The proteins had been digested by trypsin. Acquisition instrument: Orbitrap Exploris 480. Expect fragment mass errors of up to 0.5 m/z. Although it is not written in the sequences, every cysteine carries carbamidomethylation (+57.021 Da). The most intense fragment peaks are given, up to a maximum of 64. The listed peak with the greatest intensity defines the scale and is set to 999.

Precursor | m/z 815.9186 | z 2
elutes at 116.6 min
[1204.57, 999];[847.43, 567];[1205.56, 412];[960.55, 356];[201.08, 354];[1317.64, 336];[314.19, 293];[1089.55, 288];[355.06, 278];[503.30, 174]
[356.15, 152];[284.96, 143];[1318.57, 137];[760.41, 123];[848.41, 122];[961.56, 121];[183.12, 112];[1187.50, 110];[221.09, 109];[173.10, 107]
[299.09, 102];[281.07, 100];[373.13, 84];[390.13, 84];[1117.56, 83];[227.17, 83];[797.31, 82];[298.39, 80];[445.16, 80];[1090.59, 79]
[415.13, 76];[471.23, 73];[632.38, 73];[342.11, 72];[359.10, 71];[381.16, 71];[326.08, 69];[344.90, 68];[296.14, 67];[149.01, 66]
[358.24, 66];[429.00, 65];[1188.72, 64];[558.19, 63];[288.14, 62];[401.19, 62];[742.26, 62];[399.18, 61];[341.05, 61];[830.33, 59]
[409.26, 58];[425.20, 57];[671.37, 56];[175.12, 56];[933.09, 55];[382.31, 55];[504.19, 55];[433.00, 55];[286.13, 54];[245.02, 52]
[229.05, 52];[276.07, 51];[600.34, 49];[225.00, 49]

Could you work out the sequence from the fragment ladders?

The precursor ion (m/z 815.9186, charge 2+) has a neutral mass of 1629.823 Da.

Reading from the C-terminal end, the y series starts at water plus a proton (19.018):
y1 175.12: +156.10 = R
y2 276.07: +100.95 = T
y3 390.13: +114.06 = N
y4 503.30: +113.17 = L/I
y5 632.38: +129.08 = E
y6 760.41: +128.03 = K/Q
y7 847.43: +87.02 = S
y8 960.55: +113.12 = L/I
y9 1089.55: +129.00 = E
y10 1204.57: +115.02 = D
y11 1317.64: +113.07 = L/I
The last y ion falls 313.19 short of MH+, which corresponds to a gap, left open

The b ions, taken from the N-terminus, build up from a proton (1.007):
b2 201.08: +200.07 = a gap, perhaps A + E, or L/I + S, or T + V
b3 314.19: +113.11 = L/I
b? 671.37: +357.18 = a gap, left open

These singly charged ions give only part of the sequence: [gap 200.07]LLDELS(K/Q)ELNTR. L is written for L/I.

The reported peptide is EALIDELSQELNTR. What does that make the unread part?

EA accounts for the 200.07 gap (calc. 200.080).
The whole peptide comes to 1629.821 Da, against 1629.823 measured.

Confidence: 99%
Fragment annotation:
* 175.12 = y1 +R
* 276.07 = y2 +T
* 390.13 = y3 +N
* 503.30 = y4 +L
* 632.38 = y5 +E
* 760.41 = y6 +Q
* 847.43 = y7 +S
* 960.55 = y8 +L
* 1089.55 = y9 +E
* 1204.57 = y10 +D
* 1317.64 = y11 +I
* 201.08 = b2 +EA
* 314.19 = b3 +L
* 671.37 = b6 +IDE
* 373.13 = y3-NH3
* 830.33 = y7-NH3
* 1187.50 = y10-NH3
* 183.12 = b2-H2O
* 296.14 = b3-H2O
* 409.26 = b4-H2O
* 173.10 = a2
* 399.18 = a4
* 504.19 = y4 13C
* 848.41 = y7 13C
* 961.56 = y8 13C
* 1090.59 = y9 13C
* 1205.56 = y10 13C
* 1318.57 = y11 13C